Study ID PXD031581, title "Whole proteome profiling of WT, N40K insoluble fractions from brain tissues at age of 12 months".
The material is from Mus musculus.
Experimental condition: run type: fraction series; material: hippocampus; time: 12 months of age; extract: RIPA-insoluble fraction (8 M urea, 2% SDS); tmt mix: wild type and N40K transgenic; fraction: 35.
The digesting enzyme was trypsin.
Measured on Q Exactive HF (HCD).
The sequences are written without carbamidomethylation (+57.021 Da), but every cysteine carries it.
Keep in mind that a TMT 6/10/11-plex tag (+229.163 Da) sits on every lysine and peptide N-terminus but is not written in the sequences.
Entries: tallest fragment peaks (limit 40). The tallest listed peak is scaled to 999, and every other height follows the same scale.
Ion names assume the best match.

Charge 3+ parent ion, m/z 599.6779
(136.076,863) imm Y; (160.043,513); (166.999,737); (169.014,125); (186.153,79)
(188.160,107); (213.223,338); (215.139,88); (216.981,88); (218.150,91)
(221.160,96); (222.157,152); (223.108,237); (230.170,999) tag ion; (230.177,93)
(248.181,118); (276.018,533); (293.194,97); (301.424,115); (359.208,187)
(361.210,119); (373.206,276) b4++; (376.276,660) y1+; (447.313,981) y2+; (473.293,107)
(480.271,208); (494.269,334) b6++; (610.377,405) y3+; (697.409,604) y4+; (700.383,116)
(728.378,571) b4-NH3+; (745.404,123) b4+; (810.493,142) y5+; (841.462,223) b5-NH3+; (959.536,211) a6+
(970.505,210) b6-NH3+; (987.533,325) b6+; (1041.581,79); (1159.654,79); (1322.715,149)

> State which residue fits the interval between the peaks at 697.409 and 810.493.
The separation is 113.084, consistent with leucine or isoleucine (L/I) at residue mass 113.084.

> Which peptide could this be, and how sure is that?
#1 ERTEIELSYAK | 99%

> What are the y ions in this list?
y1, y2, y3, y4 and y5.